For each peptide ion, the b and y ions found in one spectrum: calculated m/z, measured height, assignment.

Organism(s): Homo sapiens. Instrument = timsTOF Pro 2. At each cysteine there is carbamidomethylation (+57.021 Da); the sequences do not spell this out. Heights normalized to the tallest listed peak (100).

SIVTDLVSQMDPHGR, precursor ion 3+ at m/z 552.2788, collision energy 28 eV
232.140 = 73 (y2)
401.239 = 38 (b4)
466.252 = 61 (y4)
513.743 = 61 (y9^2+)
581.279 = 32 (y5)
627.798 = 65 (y11^2+)
629.350 = 10 (b6)
678.322 = 66 (y12^2+)
712.320 = 41 (y6)
727.856 = 100 (y13^2+)
840.378 = 57 (y7)
927.410 = 78 (y8)
1026.479 = 17 (y9)
1254.590 = 9 (y11)

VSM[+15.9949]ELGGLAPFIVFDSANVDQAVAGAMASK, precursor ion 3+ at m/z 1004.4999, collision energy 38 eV
305.182 = 26 (y3)
436.222 = 5 (y4)
507.260 = 23 (y5)
564.281 = 28 (y6)
576.270 = 26 (b5)
633.291 = 15 (b6)
635.318 = 26 (y7)
666.832 = 24 (y14^2+)
690.313 = 13 (b7)
710.348 = 30 (y15^2+)
734.387 = 22 (y8)
803.397 = 24 (b8)
805.424 = 19 (y9)
874.434 = 23 (b9)
933.482 = 11 (y10)
947.472 = 11 (y19^2+)
971.487 = 21 (b10)
1048.509 = 14 (y11)
1069.533 = 100 (y21^2+)
1105.052 = 11 (y22^2+)
1118.555 = 39 (b11)
1147.578 = 13 (y12)
1190.104 = 12 (y24^2+)
1218.615 = 5 (y25^2+)
1261.620 = 11 (y13)
1330.708 = 19 (b13)
1332.658 = 18 (y14)

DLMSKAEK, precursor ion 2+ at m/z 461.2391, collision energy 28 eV
229.118 = 23 (b2)
276.155 = 16 (y2)
347.193 = 9 (y3)
360.159 = 7 (b3)
475.287 = 18 (y4)
562.320 = 67 (y5)
575.286 = 2 (b5)
646.323 = 13 (b6)
693.360 = 100 (y6)
775.365 = 10 (b7)
806.444 = 6 (y7)

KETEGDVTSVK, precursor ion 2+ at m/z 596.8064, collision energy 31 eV
246.181 = 28 (y2)
333.213 = 22 (y3)
434.261 = 27 (y4)
533.329 = 21 (y5)
648.356 = 23 (y6)
660.284 = 25 (b6)
705.378 = 32 (y7)
759.352 = 43 (b7)
834.420 = 45 (y8)
860.400 = 12 (b8)
935.468 = 100 (y9)
947.432 = 32 (b9)
1046.500 = 10 (b10)
1064.511 = 19 (y10)

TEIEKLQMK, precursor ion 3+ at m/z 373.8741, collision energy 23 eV
278.153 = 56 (y2)
324.199 = 57 (y5^2+)
406.212 = 100 (y3)
519.296 = 64 (y4)
647.391 = 34 (y5)
776.433 = 41 (y6)
889.518 = 40 (y7)

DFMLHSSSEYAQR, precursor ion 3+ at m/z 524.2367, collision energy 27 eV
263.103 = 19 (b2)
269.143 = 50 (y4^2+)
303.178 = 25 (y2)
374.215 = 38 (y3)
394.143 = 12 (b3)
507.227 = 4 (b4)
532.741 = 44 (y9^2+)
537.278 = 35 (y4)
589.283 = 58 (y10^2+)
644.286 = 25 (b5)
654.804 = 100 (y11^2+)
666.321 = 27 (y5)
728.338 = 26 (y12^2+)
731.318 = 25 (b6)
753.353 = 22 (y6)
818.350 = 18 (b7)
840.385 = 34 (y7)
905.382 = 28 (b8)
927.417 = 50 (y8)
1034.425 = 20 (b9)
1064.476 = 27 (y9)
1197.488 = 19 (b10)

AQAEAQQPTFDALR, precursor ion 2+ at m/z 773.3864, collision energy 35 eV
271.140 = 42 (b3)
288.203 = 11 (y2)
359.240 = 19 (y3)
400.183 = 19 (b4)
471.220 = 30 (b5)
474.267 = 10 (y4)
599.278 = 29 (b6)
621.336 = 16 (y5)
722.383 = 15 (y6)
727.337 = 81 (b7)
819.436 = 100 (y7)
925.437 = 12 (b9)
947.495 = 37 (y8)
1072.506 = 12 (b10)
1075.553 = 28 (y9)
1146.590 = 12 (y10)
1187.533 = 10 (b11)
1258.570 = 12 (b12)
1275.633 = 8 (y11)
1346.670 = 21 (y12)